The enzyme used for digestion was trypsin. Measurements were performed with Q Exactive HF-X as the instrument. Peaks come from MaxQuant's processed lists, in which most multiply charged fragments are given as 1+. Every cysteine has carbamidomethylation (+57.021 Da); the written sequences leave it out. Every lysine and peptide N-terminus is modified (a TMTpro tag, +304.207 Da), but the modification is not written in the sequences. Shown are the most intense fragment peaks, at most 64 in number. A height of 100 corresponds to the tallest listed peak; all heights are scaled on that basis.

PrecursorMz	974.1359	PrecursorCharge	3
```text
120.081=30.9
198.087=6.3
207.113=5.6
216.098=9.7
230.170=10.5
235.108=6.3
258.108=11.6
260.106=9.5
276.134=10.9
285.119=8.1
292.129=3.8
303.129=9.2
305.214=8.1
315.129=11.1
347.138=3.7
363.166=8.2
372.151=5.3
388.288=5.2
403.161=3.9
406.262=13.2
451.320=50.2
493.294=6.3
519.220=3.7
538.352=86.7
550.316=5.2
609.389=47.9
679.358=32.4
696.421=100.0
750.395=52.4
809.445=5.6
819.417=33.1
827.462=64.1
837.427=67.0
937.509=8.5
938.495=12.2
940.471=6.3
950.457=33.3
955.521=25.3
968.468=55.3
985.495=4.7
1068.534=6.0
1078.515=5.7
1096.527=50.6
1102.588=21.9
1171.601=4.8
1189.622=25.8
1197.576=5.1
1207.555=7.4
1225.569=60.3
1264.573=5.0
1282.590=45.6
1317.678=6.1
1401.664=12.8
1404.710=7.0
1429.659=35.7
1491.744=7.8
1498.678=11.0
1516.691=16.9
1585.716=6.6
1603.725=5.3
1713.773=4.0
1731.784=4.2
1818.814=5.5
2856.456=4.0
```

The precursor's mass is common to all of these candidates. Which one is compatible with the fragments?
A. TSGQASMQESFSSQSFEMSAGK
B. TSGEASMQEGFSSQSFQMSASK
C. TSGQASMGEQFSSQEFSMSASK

Final answer: B, TSGEASMQEGFSSQSFQMSASK.

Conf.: high
Fragment assignments:
120.081 → imm F
198.087 → int SQ-H2O
207.113 → int FS-CO
216.098 → int SQ
235.108 → int FS
258.108 → int QE
260.106 → int MQ
276.134 → int FQ
285.119 → int SSQ-H2O
292.129 → int GFS
303.129 → int SSQ
305.214 → tag ion
315.129 → int QEG
347.138 → int SMQ
363.166 → int QSF
406.262 → b1
451.320 → y1
493.294 → b2
538.352 → y2
550.316 → b3
609.389 → y3
679.358 → b4
696.421 → y4
750.395 → b5
809.445 → y5-H2O
819.417 → b6-H2O
827.462 → y5
837.427 → b6
937.509 → y6-H2O
938.495 → y6-NH3
940.471 → a7
950.457 → b7-H2O
955.521 → y6
968.468 → b7
1068.534 → a8
1078.515 → b8-H2O
1096.527 → b8
1102.588 → y7
1171.601 → y8-H2O
1189.622 → y8
1197.576 → a9
1207.555 → b9-H2O
1225.569 → b9
1264.573 → b10-H2O
1282.590 → b10
1317.678 → y9
1401.664 → a11
1404.710 → y10
1429.659 → b11
1491.744 → y11
1498.678 → b12-H2O
1516.691 → b12
1585.716 → b13-H2O
1603.725 → b13
1713.773 → b14-H2O
1731.784 → b14
1818.814 → b15